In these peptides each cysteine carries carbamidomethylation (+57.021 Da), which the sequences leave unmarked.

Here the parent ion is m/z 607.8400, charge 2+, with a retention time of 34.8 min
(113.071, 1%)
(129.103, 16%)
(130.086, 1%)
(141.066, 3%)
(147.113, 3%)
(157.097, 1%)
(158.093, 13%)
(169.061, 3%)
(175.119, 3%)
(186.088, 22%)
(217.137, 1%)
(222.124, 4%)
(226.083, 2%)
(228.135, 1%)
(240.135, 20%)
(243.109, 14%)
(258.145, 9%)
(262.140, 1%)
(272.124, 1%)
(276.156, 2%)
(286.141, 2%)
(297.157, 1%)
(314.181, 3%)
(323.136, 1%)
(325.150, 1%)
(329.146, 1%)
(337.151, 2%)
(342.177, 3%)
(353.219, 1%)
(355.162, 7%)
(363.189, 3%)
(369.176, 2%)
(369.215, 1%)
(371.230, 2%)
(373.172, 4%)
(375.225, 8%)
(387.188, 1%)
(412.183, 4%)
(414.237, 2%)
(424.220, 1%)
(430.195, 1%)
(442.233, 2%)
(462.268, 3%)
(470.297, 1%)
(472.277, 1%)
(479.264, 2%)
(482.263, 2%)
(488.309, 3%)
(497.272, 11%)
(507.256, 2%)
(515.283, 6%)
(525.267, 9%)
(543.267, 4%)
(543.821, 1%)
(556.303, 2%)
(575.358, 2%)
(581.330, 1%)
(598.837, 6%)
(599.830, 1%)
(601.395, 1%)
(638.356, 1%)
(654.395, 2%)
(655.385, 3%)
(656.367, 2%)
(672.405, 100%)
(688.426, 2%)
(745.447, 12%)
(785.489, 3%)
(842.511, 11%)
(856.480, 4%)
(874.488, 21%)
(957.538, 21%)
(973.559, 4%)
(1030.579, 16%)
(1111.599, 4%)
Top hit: EKDGIPISSLR
Match confidence: 0.99
Lower-ranked matches: none close
Elemental formula: C52H91N15O18
Precursor mass error: -1.0 ppm
Bonds covered: 7 of 10
Observed mass: 1213.665 Da
Residues the ladder does not order: E1-K2, S8-L10
Peak annotations: y1-NH3 = 158.093, y1 = 175.119, b2-H2O = 240.135, b2 = 258.145, DGI internal = 286.141, b3-H2O = 355.162, b3 = 373.172, b4-H2O = 412.183, KDGI internal = 414.237, b4 = 430.195, y4 = 462.268, b5-H2O = 525.267, y5 = 575.358, precursor-H2O^2+ = 598.837, y6-H2O = 654.395, y6-NH3 = 655.385, y6 = 672.405, y7 = 785.489, y8 = 842.511, y9 = 957.538

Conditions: Source organism: Homo sapiens. Digestion of the proteins employed trypsin. Fragmented using HCD.